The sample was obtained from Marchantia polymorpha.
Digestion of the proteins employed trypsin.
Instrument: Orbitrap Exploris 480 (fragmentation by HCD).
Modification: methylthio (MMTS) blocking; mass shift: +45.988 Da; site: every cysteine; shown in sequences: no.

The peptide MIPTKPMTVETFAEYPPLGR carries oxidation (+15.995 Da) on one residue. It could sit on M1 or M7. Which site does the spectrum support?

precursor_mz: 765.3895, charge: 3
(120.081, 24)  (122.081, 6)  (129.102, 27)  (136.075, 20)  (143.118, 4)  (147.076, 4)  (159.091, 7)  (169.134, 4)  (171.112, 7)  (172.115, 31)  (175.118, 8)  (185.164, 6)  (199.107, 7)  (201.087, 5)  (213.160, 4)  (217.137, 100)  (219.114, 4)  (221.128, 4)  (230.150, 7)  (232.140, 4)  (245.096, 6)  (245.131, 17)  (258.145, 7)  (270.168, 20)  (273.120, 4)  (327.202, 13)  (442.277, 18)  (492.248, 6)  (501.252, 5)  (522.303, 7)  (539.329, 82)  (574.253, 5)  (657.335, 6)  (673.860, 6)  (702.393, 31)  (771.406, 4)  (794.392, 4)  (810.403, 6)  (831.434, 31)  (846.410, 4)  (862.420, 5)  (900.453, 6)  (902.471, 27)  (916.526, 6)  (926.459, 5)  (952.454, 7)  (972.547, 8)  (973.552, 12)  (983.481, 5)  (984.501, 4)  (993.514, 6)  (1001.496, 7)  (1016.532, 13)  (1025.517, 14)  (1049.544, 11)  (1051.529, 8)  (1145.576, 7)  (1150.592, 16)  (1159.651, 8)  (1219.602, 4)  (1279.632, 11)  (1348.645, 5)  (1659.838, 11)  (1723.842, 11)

M7 accounts for b_2 at 245.131, y_18^2 at 1025.517 and y_15 at 1723.842, which M1 cannot do. site: M7 | peptide: MIPTKPM(+15.99)TVETFAEYPPLGR.

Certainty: 99%
Peaks accounted for:
mz,ion
120.081,Imm-F
136.075,Imm-Y
143.118,internal LG-CO
171.112,internal LG
175.118,y_1
199.107,internal PT
201.087,internal AE
217.137,a_2
219.114,internal FA
230.150,internal TK
232.140,y_2
245.096,internal PM(+15.99)
245.131,b_2
270.168,y_5^2
327.202,internal PTK
442.277,y_4
522.303,y_5-NH3
539.329,y_5
574.253,internal PM(+15.99)TVE
702.393,y_6
831.434,y_7
862.420,y_15^2
902.471,y_8
926.459,y_16^2
993.514,y_18-CH4SO^2
1025.517,y_18^2
1049.544,y_9
1150.592,y_10
1279.632,y_11
1659.838,y_15-CH4SO
1723.842,y_15